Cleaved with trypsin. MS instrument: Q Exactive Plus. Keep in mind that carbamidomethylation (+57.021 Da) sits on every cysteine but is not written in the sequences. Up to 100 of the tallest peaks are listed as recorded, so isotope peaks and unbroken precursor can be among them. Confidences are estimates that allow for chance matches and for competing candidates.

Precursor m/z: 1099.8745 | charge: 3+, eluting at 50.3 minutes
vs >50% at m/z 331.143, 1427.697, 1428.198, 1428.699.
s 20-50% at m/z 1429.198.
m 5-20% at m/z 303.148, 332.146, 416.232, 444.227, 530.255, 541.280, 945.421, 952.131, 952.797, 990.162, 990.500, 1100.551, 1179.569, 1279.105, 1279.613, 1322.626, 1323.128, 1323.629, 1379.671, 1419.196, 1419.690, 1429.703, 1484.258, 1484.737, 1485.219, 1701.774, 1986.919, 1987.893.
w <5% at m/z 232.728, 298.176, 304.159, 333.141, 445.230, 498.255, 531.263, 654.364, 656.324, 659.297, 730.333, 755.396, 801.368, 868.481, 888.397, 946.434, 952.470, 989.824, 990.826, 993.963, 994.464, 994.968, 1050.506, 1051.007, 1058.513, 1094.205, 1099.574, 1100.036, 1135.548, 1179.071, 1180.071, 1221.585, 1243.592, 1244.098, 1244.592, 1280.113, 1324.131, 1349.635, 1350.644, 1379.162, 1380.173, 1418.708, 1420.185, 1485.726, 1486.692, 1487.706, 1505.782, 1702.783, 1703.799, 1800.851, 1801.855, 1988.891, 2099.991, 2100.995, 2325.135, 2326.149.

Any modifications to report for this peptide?
No, nothing to report.

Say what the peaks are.
PIS internal at 298.18 | a3 at 303.15 | y2 at 304.16 | b3 at 331.14 | b3 13C at 332.15 | a4 at 416.23 | b4 at 444.23 | b4 13C at 445.23 | PISAE internal at 498.26 | y4 at 530.26 | y4 13C at 531.26 | b5 at 541.28 | b6 at 654.36 | y5 at 659.30 | y6 at 730.33 | y7 at 801.37 | y8 at 888.40 | y9 at 945.42 | y28^3+ at 989.82 | y28^3+ 13C at 990.16 | y28^3+ 13C2 at 990.50 | y18^2+ at 993.96 | y18^2+ 13C at 994.46 | y18^2+ 13C2 at 994.97 | y19^2+ at 1050.51 | y19^2+ 13C at 1051.01 | y10 at 1058.51 | precursor-NH3^3+ at 1094.21 | y21^2+ at 1135.55 | y22^2+ at 1179.07 | y22^2+ 13C at 1179.57 | y22^2+ 13C2 at 1180.07 | y11 at 1221.59 | y23^2+ at 1243.59 | y23^2+ 13C at 1244.10 | y23^2+ 13C2 at 1244.59 | y24^2+ at 1279.11 | y24^2+ 13C at 1279.61 | y24^2+ 13C2 at 1280.11 | y25^2+ at 1322.63 | y25^2+ 13C at 1323.13 | y25^2+ 13C2 at 1323.63 | y25^2+ 13C3 at 1324.13 | y12 at 1349.64 | y26^2+ at 1379.16 | y26^2+ 13C at 1379.67 | y26^2+ 13C2 at 1380.17 | y27-H2O^2+ at 1418.71 | y27-NH3^2+ at 1419.20 | y27-NH3^2+ 13C at 1419.69 | y27-NH3^2+ 13C2 at 1420.19 | y27^2+ at 1427.70 | y27^2+ 13C at 1428.20 | y27^2+ 13C2 at 1428.70 | y27^2+ 13C3 at 1429.20 | y28^2+ at 1484.26 | y13 at 1486.69 | y13 13C at 1487.71 | y15 at 1701.77 | y15 13C at 1702.78 | y15 13C2 at 1703.80 | y16 at 1800.85 | y16 13C at 1801.86 | y18 at 1986.92 | y19 at 2099.99 | y19 13C at 2101.00

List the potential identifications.
CGILPISAESAVIGEVSQHQYLGSAAEPEER - confident, 99%